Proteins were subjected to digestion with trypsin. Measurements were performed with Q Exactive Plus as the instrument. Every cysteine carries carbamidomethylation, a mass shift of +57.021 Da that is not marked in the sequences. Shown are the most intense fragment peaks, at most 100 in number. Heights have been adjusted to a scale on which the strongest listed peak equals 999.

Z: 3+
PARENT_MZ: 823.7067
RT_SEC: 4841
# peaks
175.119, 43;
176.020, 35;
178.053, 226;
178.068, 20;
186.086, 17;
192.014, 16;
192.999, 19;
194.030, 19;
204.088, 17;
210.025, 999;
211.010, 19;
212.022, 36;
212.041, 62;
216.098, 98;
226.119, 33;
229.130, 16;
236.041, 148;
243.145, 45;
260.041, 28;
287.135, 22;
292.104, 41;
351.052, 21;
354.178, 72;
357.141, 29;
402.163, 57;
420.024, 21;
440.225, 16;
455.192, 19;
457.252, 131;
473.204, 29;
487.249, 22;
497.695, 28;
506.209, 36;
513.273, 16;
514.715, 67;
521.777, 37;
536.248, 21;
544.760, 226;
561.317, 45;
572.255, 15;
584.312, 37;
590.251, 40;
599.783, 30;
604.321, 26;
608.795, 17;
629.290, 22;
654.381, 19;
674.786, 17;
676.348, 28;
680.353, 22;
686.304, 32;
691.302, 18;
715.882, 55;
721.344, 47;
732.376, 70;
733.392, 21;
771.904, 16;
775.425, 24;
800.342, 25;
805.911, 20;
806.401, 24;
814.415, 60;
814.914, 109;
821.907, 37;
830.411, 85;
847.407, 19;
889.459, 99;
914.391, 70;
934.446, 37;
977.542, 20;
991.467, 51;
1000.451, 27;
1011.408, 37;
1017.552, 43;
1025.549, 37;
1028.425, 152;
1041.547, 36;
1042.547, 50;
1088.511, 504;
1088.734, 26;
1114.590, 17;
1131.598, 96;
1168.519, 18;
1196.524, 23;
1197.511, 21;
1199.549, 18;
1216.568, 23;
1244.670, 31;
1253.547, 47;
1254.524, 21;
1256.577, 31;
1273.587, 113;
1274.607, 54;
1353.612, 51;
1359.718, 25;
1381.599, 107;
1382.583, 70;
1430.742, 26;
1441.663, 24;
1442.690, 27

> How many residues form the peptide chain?
It has 22 residues.

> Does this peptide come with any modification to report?
The answer is no.

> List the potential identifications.
NRDWNNNNPAGQPGSDQFPQGR - firm, 99%

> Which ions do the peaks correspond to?
175.12: y1
226.12: internal-PAG
229.13: y4^2
354.18: internal-PAGQ
357.14: internal-PGSD
440.23: y4-17
457.25: y4
506.21: b8-17^2
514.72: b8^2
536.25: y10-17^2
544.76: y10^2
572.26: b4
590.25: b10-17^2
599.78: y11-18^2
604.32: y5
608.80: y11^2
686.30: b5
691.30: b12^2
721.34: y14^2
732.38: y6
800.34: b6
847.41: y7
914.39: b7
934.45: y8
991.47: y9
1011.41: b8-17
1028.43: b8
1088.51: y10
1168.52: a10
1196.52: b10
1199.55: y11-17
1216.57: y11
1253.55: b11
1256.58: y12-17
1273.59: y12
1353.61: a12
1381.60: b12
1441.66: y14

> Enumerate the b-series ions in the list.
b4, b5, b6, b7, b8, b10, b11 and b12.

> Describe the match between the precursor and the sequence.
Theory gives m/z 823.7061; the error is then +0.7 ppm.

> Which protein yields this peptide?
MORF1 (AXX17_At4g23500, A0A178V370), residues 383 to 404; number of other genes with the same peptide: 2.

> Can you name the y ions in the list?
y1, y4, y5, y6, y7, y8, y9, y10, y11, y12 and y14.